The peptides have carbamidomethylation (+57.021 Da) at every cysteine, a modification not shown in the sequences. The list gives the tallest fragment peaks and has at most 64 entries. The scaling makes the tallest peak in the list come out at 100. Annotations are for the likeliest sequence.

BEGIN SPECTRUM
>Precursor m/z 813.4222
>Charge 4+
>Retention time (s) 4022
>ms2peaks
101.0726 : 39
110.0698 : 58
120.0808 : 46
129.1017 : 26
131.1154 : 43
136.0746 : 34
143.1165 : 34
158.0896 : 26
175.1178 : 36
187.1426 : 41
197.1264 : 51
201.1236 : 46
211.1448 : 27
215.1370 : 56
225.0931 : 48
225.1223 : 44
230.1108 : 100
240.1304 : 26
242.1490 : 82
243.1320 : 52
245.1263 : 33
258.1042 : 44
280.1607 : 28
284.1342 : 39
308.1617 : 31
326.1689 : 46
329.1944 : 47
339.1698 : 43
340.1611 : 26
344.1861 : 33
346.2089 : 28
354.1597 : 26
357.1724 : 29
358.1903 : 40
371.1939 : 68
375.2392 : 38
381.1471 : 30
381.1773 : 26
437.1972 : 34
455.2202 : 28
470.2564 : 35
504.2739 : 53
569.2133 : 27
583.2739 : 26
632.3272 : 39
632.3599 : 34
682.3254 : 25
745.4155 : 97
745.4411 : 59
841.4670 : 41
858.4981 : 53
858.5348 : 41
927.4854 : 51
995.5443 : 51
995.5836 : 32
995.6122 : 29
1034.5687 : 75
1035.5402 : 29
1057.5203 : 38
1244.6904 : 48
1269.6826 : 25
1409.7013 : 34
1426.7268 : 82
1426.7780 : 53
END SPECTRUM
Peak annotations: imm. H 110.07 | y1-NH3 158.09 | y1 175.12 | b2-NH3 225.12 | b2 242.15 | y2-NH3 245.13 | y5-NH3²⁺ 308.16 | b3-NH3 354.16 | b3 371.19 | y3 375.24 | NEH internal 381.15 | y4 504.27 | y5 632.33 | y6 745.42 | y7-NH3 841.47 | y7 858.50 | y8 995.54 | y12-NH3 1409.70 | y12 1426.73
Suggested sequence: IQELTQMLQESHSSLVSTNEHLLQELSR
Match probability: 90%
PTMs: none
Calculated mass: 3249.6300 Da
Intensity explained: 34%
Bond coverage: 10 of 27
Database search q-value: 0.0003

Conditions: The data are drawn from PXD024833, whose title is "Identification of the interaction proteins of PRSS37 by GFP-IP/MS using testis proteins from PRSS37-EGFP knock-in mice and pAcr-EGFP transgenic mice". Sample source (organism): Mus musculus. Recorded for this sample: material: testis; genotype: PRSS37-EGFP knock-in heterozygous; extract: anti-GFP immunoprecipitation. Protein cleavage by trypsin. Measured on TripleTOF 5600.